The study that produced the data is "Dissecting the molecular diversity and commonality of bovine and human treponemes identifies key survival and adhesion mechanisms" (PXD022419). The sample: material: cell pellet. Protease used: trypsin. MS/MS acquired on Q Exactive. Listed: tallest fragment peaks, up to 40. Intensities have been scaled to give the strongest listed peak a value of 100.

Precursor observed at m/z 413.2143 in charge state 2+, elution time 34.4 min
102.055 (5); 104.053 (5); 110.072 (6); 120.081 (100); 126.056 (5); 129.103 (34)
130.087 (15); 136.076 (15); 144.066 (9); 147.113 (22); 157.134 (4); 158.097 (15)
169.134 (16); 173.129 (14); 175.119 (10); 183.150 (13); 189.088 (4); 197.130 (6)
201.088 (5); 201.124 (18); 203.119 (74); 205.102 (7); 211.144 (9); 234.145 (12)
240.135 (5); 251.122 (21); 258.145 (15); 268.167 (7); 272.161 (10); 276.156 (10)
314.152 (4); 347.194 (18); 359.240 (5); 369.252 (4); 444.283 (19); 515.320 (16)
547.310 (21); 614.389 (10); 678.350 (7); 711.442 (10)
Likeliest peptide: FMSLAEK (confidence 0.99)
PTMs: none
Precursor error: +4.6 ppm
Intensity explained: 47%
Cleavages seen: 5 of 6
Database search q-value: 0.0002
Measured neutral mass: 824.414 Da
Assignments:
- immonium E, 102.055
- immonium M, 104.053
- immonium F, 120.081
- y1-18, 129.103
- y1-17, 130.087
- y1, 147.113
- a2, 251.122
- y2-18, 258.145
- int. SLA, 272.161
- y2, 276.156
- y3, 347.194
- y5, 547.310
- y6, 678.350